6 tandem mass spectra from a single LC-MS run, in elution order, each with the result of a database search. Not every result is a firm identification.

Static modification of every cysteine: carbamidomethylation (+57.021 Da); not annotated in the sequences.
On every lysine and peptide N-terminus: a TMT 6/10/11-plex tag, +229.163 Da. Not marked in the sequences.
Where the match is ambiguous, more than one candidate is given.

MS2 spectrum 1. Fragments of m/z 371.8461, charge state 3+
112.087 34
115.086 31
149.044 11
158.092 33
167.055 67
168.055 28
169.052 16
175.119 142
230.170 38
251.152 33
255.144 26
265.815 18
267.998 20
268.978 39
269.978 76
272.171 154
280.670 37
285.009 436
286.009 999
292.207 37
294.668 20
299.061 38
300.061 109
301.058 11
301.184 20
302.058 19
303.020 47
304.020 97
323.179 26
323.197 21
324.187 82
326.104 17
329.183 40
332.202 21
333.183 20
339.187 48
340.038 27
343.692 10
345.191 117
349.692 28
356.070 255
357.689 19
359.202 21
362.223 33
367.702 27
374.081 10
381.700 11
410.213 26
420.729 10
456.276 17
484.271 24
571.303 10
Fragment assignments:
175.12	y1+
272.17	y2+
359.20	y3+
345.19	b1+
251.15	b2++
294.67	b3++
158.09	y1-NH3+
255.14	y2-NH3+
484.27	b2-NH3+
571.30	b3-NH3+
329.18	b4-H3PO4++
339.19	parent-H3PO4+++
112.09	imm(R-NH3)
230.17	intact tag
ID: DRSS[Phospho]SPR
Est. probability: 50%

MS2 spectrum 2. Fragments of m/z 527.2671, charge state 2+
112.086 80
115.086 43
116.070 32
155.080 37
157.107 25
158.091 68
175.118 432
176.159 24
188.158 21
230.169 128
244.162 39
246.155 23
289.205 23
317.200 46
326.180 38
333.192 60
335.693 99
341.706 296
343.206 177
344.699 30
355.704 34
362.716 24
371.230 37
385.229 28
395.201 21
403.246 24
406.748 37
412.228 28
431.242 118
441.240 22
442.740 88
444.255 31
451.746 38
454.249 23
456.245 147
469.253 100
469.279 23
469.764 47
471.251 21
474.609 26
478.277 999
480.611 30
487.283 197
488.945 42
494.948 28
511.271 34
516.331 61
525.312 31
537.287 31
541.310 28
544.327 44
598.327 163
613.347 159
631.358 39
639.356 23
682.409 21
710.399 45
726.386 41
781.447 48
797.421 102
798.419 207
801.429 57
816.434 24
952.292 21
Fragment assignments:
175.12	y1+
246.16	y2+
343.21	y3+
317.20	b1+
431.24	b2+
544.33	b3+
157.11	y1-H2O+
158.09	y1-NH3+
326.18	y3-NH3+
412.23	y4-H3PO4+
525.31	y5-H3PO4+
639.36	y6-H3PO4+
613.35	b4-H3PO4+
710.40	b5-H3PO4+
289.21	a1+
403.25	a2+
516.33	a3+
478.28	parent-H3PO4++
112.09	imm(R-NH3)
230.17	intact tag
ID: SNIS[Phospho]PAR
Est. probability: 90%

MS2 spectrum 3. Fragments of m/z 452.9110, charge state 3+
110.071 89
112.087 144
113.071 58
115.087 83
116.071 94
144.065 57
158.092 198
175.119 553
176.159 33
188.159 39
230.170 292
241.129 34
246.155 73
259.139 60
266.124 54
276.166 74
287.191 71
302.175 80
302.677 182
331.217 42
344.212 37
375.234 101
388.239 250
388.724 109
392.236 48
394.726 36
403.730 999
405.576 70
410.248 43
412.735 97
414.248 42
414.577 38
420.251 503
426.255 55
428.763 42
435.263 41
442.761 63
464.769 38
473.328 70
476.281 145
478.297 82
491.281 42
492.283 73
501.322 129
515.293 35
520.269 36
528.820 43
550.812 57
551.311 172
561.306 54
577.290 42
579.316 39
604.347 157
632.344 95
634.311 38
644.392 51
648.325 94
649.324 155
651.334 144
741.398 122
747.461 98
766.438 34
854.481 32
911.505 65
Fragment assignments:
175.12	y1+
276.17	y2+
375.23	y3+
476.28	y4+
331.22	b1+
388.24	b2+
501.32	b3+
158.09	y1-NH3+
259.14	y2-NH3+
464.77	y9-H3PO4++
392.24	b6-H3PO4++
442.76	b7-H3PO4++
473.33	a3+
420.25	parent-H3PO4+++
112.09	imm(R-NH3)
230.17	intact tag
ID: TGLGS[Phospho]RTVTR
Est. probability: 90%

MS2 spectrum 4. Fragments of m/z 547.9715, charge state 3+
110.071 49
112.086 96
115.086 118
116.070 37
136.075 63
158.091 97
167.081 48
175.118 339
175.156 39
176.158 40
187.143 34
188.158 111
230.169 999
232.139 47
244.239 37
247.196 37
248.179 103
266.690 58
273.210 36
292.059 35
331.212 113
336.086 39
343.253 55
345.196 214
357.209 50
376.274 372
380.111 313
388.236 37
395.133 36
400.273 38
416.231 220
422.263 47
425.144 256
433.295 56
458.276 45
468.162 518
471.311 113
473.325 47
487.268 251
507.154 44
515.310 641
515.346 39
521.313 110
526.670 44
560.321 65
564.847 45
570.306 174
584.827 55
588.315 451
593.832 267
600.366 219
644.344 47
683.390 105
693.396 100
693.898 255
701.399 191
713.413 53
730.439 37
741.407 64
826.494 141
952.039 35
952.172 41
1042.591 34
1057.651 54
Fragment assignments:
376.27	y1+
266.69	y2++
331.21	y3++
345.20	b1+
416.23	b2+
487.27	b3+
588.32	b4+
701.40	b5+
515.35	y2-NH3+
730.44	y4-H3PO4+
422.26	y5-H3PO4++
1057.65	y7-H3PO4+
564.85	y8-H3PO4++
600.37	y9-H3PO4++
570.31	b4-H2O+
683.39	b5-H2O+
584.83	b9-H3PO4++
388.24	a2+
560.32	a4+
515.31	parent-H3PO4+++
357.21	AATL internal
112.09	imm(R-NH3)
230.17	intact tag
ID: DAATLLS[Phospho]ERK
Est. probability: 99%

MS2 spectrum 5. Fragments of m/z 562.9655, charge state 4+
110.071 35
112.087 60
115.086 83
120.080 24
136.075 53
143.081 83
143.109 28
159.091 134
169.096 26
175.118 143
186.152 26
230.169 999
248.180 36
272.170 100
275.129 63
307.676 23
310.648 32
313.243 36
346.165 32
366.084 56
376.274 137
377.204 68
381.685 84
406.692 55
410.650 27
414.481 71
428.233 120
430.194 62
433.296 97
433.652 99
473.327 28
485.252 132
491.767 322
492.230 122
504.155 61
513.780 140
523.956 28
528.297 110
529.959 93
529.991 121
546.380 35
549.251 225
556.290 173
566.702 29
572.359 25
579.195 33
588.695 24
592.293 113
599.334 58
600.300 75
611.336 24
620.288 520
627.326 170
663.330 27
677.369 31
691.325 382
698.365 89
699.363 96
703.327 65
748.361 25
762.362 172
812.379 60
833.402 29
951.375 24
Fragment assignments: none
ID: unidentified

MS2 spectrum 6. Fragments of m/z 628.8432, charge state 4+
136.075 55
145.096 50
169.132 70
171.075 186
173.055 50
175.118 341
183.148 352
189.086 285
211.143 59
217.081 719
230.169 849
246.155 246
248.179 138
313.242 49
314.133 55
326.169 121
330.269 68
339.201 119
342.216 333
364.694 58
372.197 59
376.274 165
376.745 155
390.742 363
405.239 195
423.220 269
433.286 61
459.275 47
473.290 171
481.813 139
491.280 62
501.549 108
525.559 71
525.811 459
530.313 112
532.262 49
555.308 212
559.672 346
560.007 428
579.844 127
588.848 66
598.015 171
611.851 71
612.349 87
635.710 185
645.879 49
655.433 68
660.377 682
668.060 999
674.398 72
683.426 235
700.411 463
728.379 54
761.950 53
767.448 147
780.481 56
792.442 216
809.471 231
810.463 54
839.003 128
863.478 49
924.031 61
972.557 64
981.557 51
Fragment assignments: none
ID: no peptide assigned

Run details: The sample comes from Chlamydomonas reinhardtii. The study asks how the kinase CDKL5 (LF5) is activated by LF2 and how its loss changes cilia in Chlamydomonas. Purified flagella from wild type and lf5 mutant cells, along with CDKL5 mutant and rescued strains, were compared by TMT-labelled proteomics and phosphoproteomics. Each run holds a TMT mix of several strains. The sample was digested using trypsin. How were the ions fragmented? By HCD.